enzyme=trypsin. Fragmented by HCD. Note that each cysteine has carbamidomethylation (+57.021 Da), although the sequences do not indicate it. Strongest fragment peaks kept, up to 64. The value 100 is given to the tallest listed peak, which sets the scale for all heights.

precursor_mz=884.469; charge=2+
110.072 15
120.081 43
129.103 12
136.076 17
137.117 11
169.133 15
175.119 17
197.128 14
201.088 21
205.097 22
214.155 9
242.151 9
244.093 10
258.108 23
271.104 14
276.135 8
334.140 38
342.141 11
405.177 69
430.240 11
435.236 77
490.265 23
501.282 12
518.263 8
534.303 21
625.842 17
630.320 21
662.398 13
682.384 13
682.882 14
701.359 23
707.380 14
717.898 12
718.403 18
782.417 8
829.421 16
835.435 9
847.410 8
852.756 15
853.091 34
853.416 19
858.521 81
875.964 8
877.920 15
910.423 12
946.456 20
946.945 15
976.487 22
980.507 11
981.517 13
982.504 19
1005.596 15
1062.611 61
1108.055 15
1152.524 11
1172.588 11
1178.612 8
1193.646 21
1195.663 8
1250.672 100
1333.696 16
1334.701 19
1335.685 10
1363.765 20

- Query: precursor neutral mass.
  Taking the proton mass 1.00728 off the m/z and then multiplying by 2 gives 1766.923 Da.

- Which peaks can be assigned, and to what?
  175.119 y1, 435.236 y3, 534.303 y4, 662.398 y5, 858.521 y7, 1005.596 y8, 1062.611 y9, 1193.646 y10, 1250.672 y11, 625.842 y11^2, 1363.765 y12, 682.384 y12^2, 717.898 y13^2, 782.417 y14^2, 205.097 b2, 334.140 b3, 405.177 b4, 518.263 b5, 910.423 b9, 1333.696 b13, 490.265 a5, 875.964 parent-NH3^2, 169.133 int. PV-CO, 197.128 int. PV, 201.088 int. EA, 242.151 int. AIG, 258.108 int. GEA, 120.081 imm(F), 136.076 imm(Y), 682.882 y12^2 M+1, 718.403 y13^2 M+1, 1334.701 b13 M+1

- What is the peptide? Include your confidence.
    FGEAIGMGFPVKVPYR | 0.99

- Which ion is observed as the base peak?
  The ion observed at m/z 1250.672 is y11. It represents the last 11 residues (GMGFPVKVPYR), charge 1+.

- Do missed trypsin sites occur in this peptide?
  After K12; 1 in total.

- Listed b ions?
  b2, b3, b4, b5, b9 and b13.

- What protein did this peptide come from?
  General transcription factor II-I (GTF2I, P78347), residues 880 to 895.